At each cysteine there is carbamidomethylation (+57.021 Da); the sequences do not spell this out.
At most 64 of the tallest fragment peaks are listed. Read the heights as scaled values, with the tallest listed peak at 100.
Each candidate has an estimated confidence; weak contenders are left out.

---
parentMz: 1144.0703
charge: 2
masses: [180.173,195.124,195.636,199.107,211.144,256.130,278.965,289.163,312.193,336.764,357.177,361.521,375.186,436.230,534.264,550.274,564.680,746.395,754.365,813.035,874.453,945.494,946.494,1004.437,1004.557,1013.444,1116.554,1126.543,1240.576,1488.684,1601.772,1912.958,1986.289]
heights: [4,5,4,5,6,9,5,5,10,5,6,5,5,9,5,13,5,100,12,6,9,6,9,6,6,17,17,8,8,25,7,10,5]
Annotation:
- 1488.684: y13
- 1013.444: y9
- 754.365: y6
- 1912.958: y17
- 312.193: internal PTL
- 256.130: b3-H2O
- 1126.543: y10
- 1240.576: y11
- 1601.772: y14
- 357.177: b4-H2O
- 375.186: b4
Candidate: SSVTPTLITFNLGSDSEVEYK
Probability: 0.90
Molecular formula: C101H159N23O37; Calculated mass: 2286.1267 Da; Precursor mass error: -0.3 ppm; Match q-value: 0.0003; Protein match: Protein DOP1 (DOP1, Q03921); Location: 1462-1482; Taxon: Saccharomyces cerevisiae; Order not shown by the fragments: S1-T4, P5-L7, T9-F10, G13-D15, S16-K21

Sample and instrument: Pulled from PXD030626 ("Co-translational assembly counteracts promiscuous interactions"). The sample was taken from Saccharomyces cerevisiae. Experimental condition: material: affinity pull-down eluate. Peptides were produced with trypsin as the protease. The mass spectrometer used for acquisition was Orbitrap Fusion Lumos. Charge deconvolution was applied to those fragments whose charge was readable.